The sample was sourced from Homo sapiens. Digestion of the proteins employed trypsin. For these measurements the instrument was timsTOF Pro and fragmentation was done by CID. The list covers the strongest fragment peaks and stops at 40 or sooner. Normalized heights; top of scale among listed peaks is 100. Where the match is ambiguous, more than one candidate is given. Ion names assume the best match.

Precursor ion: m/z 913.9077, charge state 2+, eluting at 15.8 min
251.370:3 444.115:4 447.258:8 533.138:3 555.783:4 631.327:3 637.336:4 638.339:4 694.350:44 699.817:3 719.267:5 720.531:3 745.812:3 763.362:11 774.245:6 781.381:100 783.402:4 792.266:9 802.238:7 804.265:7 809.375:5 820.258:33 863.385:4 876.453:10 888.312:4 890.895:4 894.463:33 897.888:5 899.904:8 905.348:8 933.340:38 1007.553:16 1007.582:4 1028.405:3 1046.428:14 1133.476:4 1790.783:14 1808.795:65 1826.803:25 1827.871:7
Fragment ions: no ion series assigned
Sequences that fit: none found